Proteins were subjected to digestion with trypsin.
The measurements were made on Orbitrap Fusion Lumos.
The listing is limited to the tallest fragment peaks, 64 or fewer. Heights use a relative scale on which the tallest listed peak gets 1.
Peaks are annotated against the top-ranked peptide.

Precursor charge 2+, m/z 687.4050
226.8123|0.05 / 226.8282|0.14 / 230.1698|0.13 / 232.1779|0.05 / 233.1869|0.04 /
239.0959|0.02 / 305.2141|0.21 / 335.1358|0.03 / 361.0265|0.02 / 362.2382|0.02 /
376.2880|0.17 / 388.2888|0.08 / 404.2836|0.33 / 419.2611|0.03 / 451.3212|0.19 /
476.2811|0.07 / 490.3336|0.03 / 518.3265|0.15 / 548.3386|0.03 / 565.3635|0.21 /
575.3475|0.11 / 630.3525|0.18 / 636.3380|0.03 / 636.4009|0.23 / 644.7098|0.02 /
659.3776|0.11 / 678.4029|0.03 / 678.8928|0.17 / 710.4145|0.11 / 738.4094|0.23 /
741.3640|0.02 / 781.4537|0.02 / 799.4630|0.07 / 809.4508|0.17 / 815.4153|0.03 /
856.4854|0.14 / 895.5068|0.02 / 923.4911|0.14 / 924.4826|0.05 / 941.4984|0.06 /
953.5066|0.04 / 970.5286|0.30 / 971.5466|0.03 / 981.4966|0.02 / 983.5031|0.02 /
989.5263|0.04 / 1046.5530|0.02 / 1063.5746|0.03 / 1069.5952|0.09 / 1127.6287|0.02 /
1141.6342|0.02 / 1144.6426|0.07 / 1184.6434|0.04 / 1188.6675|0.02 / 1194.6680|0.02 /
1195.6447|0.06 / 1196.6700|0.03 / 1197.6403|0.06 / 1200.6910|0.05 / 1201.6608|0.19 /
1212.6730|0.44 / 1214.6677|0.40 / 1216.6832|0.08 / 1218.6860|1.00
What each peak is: y1 = 451.3212, y2 = 565.3635, y3 = 636.4009, y4 = 799.4630, y5 = 856.4854, y6 = 970.5286, b1 = 404.2836, b2 = 518.3265, b3 = 575.3475, b4 = 738.4094, b5 = 809.4508, b6 = 923.4911, y2-NH3 = 548.3386, y4-H2O = 781.4537, y6-NH3 = 953.5066, a1 = 376.2880, a2 = 490.3336, a4 = 710.4145, precursor-H2O^2 = 678.4029, precursor-NH3^2 = 678.8928, NGY internal = 335.1358, tag ion = 305.2141
Suggested sequence: [TMTpro]-VNGYANK[TMTpro]
Reliability: 99%
Alternative assignments: none found
Molecular formula: C49[13C]14H102N12[15N]4O17 | Bond coverage: 6 of 6 | Observed mass: 1372.795 Da | Stretches of unproven order: none